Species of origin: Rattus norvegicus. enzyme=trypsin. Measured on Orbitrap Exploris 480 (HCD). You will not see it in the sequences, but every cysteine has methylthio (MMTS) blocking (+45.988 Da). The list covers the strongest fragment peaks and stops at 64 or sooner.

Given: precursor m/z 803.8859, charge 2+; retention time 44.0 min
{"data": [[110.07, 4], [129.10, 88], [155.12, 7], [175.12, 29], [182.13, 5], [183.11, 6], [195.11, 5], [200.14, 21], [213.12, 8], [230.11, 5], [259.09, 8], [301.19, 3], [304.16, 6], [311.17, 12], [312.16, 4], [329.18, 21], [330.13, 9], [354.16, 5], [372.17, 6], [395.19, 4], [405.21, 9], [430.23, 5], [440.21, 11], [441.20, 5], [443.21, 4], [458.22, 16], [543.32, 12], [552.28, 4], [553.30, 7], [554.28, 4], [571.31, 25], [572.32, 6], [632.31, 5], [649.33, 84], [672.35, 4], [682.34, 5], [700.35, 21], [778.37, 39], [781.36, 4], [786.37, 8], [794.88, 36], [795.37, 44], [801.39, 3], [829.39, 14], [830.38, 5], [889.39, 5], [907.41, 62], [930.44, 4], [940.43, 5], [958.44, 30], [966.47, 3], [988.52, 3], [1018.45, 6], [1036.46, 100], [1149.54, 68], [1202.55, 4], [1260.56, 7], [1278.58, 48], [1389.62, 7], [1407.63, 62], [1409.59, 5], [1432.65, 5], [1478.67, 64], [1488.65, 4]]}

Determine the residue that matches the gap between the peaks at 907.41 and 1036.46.
The gap equals 129.05 and corresponds to glutamate (E), which has a residue mass of 129.04.

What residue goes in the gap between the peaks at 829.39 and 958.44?
The two peaks differ by 129.05; this matches glutamate (E), residue mass 129.04.

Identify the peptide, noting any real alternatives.
KAEELEEEPFTER
Match probability: 0.99

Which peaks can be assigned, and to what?
y1: 175.12
y2: 304.16
y3: 405.21
y4: 552.28
y5: 649.33
y6: 778.37
y7: 907.41
y8: 1036.46
y9: 1149.54
y10: 1278.58
y11: 1407.63
y12: 1478.67
b2: 200.14
b3: 329.18
b4: 458.22
b5: 571.31
b6: 700.35
b7: 829.39
b8: 958.44
b10: 1202.55
b12: 1432.65
y5-NH3: 632.31
y8-H2O: 1018.45
y11-H2O: 1389.62
b2-H2O: 182.13
b2-NH3: 183.11
b3-H2O: 311.17
b3-NH3: 312.16
b4-H2O: 440.21
b4-NH3: 441.20
b5-H2O: 553.30
b5-NH3: 554.28
b6-H2O: 682.34
b8-H2O: 940.43
a3: 301.19
a4: 430.23
a6: 672.35
a7: 801.39
a8: 930.44
precursor-H2O++: 794.88
precursor-NH3++: 795.37
internal EE: 259.09
internal AEE: 330.13
internal EEL-H2O: 354.16
internal EEL: 372.17
internal AEEL: 443.21